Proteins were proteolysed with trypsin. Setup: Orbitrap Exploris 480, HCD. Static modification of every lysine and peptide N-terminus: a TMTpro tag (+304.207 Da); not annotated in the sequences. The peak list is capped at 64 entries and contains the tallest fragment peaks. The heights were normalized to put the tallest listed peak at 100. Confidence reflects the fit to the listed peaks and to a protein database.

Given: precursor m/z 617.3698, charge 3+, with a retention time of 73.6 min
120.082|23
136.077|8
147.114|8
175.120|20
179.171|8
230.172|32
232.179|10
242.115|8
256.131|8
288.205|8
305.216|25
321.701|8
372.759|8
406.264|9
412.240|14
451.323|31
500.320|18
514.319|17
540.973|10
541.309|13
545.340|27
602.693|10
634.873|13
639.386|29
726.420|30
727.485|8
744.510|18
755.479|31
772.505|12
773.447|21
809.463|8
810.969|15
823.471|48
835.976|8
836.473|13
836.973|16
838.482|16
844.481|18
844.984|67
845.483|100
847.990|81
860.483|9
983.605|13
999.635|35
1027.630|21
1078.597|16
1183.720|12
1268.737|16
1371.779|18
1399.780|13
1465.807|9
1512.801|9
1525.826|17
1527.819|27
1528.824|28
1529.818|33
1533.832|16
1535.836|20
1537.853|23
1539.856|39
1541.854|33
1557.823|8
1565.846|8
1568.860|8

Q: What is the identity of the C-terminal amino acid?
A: Lysine, written K.

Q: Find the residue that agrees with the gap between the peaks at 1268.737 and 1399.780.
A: For a gap of 131.043, the match is methionine (M), with residue mass 131.040.

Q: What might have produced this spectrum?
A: TRPLPGTPSGMK
Confidence: very strong, 99%

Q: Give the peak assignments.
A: 242.115 -> int. PSG, 256.131 -> int. PGT, 305.216 -> cleaved tag, 321.701 -> b(3)-NH3^2+, 406.264 -> b(1), 412.240 -> y(5)^2+, 451.323 -> y(1), 514.319 -> b(7)^2+, 545.340 -> b(2)-NH3, 634.873 -> b(10)^2+, 639.386 -> y(3), 726.420 -> y(4), 744.510 -> a(4), 755.479 -> b(4)-NH3, 772.505 -> b(4), 823.471 -> y(5), 999.635 -> a(7), 1027.630 -> b(7), 1078.597 -> y(8), 1268.737 -> b(10), 1371.779 -> a(11), 1399.780 -> b(11)

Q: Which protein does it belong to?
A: Cytospin-B (Specc1, Q5SXY1), residues 22 to 33.

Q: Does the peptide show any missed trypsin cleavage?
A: No.

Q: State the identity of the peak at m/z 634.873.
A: The ion b(10)^2+ gives the peak at m/z 634.873; it corresponds to the first 10 residues (TRPLPGTPSG), charge 2+.

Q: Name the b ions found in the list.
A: b1, b4, b7, b10 and b11.